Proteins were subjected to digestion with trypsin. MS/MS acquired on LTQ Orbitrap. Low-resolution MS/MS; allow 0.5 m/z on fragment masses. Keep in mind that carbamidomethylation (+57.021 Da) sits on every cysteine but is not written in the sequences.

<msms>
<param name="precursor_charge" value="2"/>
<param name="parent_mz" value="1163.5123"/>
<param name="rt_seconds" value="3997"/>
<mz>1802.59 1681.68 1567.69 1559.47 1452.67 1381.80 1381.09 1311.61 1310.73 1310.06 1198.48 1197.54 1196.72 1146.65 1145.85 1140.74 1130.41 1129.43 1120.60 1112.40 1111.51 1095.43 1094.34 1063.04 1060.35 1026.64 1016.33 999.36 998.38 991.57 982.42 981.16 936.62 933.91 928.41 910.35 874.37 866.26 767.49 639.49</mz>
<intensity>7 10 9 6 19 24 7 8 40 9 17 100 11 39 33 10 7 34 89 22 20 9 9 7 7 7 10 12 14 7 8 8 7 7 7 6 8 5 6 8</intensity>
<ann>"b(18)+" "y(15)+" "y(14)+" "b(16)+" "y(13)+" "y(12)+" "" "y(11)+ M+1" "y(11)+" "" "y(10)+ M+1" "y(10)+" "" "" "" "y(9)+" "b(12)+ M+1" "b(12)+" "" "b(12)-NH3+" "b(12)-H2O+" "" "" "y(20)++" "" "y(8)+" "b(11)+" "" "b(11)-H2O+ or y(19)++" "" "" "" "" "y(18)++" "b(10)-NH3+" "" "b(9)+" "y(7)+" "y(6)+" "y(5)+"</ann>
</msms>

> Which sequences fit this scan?
SNEEGGANDAAIGNCVQDEEK(+6)L
Posterior probability: 99%

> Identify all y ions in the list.
y5, y6, y7, y8, y9, y10, y11, y12, y13, y14, y15, y18 and y20.

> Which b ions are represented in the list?
b9, b11, b12, b16 and b18.

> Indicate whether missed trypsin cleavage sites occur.
Zero missed sites.